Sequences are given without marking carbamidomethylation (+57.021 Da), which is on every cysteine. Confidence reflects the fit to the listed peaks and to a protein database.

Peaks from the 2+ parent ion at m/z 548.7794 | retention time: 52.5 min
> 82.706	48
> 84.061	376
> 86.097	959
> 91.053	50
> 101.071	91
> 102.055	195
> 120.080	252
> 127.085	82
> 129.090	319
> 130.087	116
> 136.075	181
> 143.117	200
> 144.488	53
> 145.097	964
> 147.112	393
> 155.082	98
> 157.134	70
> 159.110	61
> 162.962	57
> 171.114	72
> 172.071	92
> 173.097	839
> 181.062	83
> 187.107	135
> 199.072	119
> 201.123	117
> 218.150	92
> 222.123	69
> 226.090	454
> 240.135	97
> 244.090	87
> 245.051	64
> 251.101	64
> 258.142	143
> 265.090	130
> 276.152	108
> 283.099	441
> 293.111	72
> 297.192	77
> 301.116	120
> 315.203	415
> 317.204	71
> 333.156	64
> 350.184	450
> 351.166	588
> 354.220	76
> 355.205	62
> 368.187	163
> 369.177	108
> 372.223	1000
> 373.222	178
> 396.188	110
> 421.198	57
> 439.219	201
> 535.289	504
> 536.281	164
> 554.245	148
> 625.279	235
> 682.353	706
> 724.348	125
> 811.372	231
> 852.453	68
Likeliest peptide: TALSVADYEK (prob. 0.99)
Elemental formula: C48H77N11O18; Calculated monoisotopic mass: 1095.5448 Da; Precursor error: -0.5 ppm; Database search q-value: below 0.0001; Precursor neutral mass: 1095.544 Da; Order taken from the database: T1-L3
Fragment annotation:
| m/z | ion |
|---|---|
| 86.097 | imm(L/I) |
| 102.055 | imm(E) |
| 130.087 | y1-NH3 |
| 136.075 | imm(Y) |
| 145.097 | a2 |
| 147.112 | y1 |
| 155.082 | b2-H2O |
| 258.142 | y2-H2O |
| 276.152 | y2 |
| 355.205 | b4-H2O |
| 439.219 | y3 |
| 554.245 | y4 |
| 625.279 | y5 |
| 724.348 | y6 |
| 811.372 | y7 |
Probably co-isolated: ENGIFYGPAK (2+, m/z 548.28): y2 218.150, b2 244.090, y3 315.203, y4 372.223, y5 535.289, y6 682.353, y8 852.453

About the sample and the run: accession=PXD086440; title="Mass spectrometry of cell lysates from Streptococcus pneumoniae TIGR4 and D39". Species in the dataset: Streptococcus pneumoniae TIGR4 and Streptococcus pneumoniae D39. Recorded for this sample: strain: D39; genotype: wild type; material: cell lysate; extract: size-exclusion fractions 4-5, >10 kDa, SDS-PAGE band. The protease here was trypsin. The instrument used was Q Exactive HF.